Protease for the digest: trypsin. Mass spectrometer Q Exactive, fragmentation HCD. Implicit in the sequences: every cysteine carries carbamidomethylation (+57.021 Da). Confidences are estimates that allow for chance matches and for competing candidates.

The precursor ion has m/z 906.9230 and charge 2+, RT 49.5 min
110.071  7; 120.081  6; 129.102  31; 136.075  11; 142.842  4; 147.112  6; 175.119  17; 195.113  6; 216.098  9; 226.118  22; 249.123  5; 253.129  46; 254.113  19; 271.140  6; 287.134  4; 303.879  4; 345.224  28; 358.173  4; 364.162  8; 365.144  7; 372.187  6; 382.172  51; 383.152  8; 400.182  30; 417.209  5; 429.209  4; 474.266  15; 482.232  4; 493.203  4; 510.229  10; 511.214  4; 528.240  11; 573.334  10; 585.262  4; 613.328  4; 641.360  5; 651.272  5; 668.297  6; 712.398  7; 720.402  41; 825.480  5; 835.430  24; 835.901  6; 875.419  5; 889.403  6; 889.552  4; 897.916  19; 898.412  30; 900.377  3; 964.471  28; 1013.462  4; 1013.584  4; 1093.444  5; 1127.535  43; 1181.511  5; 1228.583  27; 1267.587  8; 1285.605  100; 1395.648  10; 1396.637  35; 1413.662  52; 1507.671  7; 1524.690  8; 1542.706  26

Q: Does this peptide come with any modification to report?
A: Yes. What should be reported: formylation on the N-terminus.

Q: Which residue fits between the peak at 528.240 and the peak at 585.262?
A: Delta = 57.022; match: glycine (G) (residue mass 57.021).

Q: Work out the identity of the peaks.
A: y1 +R (175.119), y3 +GL (345.224), y4 +E (474.266), y5 +V (573.334), y6 +F (720.402), y7 +D (835.430), y8 +E (964.471), y9 +Y (1127.535), y10 +T (1228.583), y11 +G (1285.605), y12 +Q (1413.662), y13 +E (1542.706), y14++ +K (835.901), b2 +[Formyl]-NK (271.140), b3 +E (400.182), b4 +Q (528.240), b5 +G (585.262), b9 (1093.444), y11-H2O (1267.587), y12-H2O (1395.648), y12-NH3 (1396.637), y13-H2O (1524.690), b2-H2O (253.129), b2-NH3 (254.113), b3-H2O (382.172), b3-NH3 (383.152), b4-H2O (510.229), b4-NH3 (511.214), b6-H2O (668.297), a3 (372.187), precursor-H2O++ (897.916), precursor-NH3++ (898.412), int QGT (287.134), immonium F (120.081), immonium Y (136.075)

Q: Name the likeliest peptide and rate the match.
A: [Formyl]-NKEQGTYEDFVEGLR - 0.90

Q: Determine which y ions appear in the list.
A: y1, y3, y4, y5, y6, y7, y8, y9, y10, y11, y12, y13 and y14.